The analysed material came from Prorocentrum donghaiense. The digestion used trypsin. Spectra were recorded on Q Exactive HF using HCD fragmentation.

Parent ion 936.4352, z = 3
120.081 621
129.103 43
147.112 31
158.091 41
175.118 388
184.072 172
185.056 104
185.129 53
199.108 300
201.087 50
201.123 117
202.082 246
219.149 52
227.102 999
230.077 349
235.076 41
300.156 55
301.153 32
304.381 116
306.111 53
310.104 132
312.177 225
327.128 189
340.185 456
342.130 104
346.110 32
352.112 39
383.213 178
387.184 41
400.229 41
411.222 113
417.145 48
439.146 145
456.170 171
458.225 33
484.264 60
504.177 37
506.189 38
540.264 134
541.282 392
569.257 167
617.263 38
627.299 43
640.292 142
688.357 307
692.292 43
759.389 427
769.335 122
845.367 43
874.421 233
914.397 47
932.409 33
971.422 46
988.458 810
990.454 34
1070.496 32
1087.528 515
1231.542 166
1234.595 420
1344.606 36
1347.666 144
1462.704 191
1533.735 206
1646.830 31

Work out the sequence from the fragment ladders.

Given a precursor m/z of 936.4352 and a charge of 3+, the neutral mass equals 2806.284 Da.

y series, reading in from the C-terminus, initial value water plus a proton (19.018):
y1 175.118: +156.100 = R
y2 312.177: +137.059 = H
y3 383.213: +71.036 = A
y4 484.264: +101.051 = T
y5 541.282: +57.018 = G
y6 688.357: +147.075 = F
y7 759.389: +71.032 = A
y8 874.421: +115.032 = D
y9 988.458: +114.037 = N
y10 1087.528: +99.070 = V
y11 1234.595: +147.067 = F
y12 1347.666: +113.071 = L/I
y13 1462.704: +115.038 = D
y14 1533.735: +71.031 = A
y15 1646.830: +113.095 = L/I
Last y -> MH+ (whole peptide): 1160.46 = a gap, not read here

Series: b; read from: N-terminus; start: a proton (1.007):
b2 230.077: +229.070 = a gap that fits D + N (order open)
b3 327.128: +97.051 = P
b4 456.170: +129.042 = E
b5 569.257: +113.087 = L/I
b6 640.292: +71.035 = A
b7 769.335: +129.043 = E

The complement of y 1646.830 lies 392.13 from b 769.335: a gap, not read here

Putting the steps together: [229.070 Da]PELAE[392.13 Da]LADLFVNDAFGTAHR. This is not a full sequence. Any L could be I.

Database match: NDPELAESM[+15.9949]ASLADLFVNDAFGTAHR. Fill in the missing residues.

ND accounts for the 229.070 gap (calc. 229.070).
SM[+15.9949]AS accounts for the 392.13 gap (calc. 392.137).
Its calculated mass is 2806.287 Da, and the precursor gives 2806.284.

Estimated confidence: confident, 99%
Interpreted peaks: 120.081 -> imm. F; 158.091 -> y_1-NH3; 175.118 -> y_1; 185.129 -> int LA; 199.108 -> int PE-CO; 201.087 -> int AE; 201.123 -> int SL; 202.082 -> a_2; 227.102 -> int PE; 230.077 -> b_2; 235.076 -> int SM[+15.9949]; 300.156 -> int LAD; 306.111 -> int SM[+15.9949]A; 310.104 -> b_3-NH3; 312.177 -> y_2; 327.128 -> b_3; 340.185 -> int PEL; 342.130 -> int DPE; 383.213 -> y_3; 387.184 -> int SLAD; 411.222 -> int PELA; 439.146 -> b_4-NH3; 456.170 -> b_4; 484.264 -> y_4; 540.264 -> int PELAE; 541.282 -> y_5; 569.257 -> b_5; 627.299 -> int PELAES; 640.292 -> b_6; 688.357 -> y_6; 759.389 -> y_7; 769.335 -> b_7; 874.421 -> y_8; 971.422 -> y_9-NH3; 988.458 -> y_9; 1070.496 -> y_10-NH3; 1087.528 -> y_10; 1234.595 -> y_11; 1347.666 -> y_12; 1462.704 -> y_13; 1533.735 -> y_14; 1646.830 -> y_15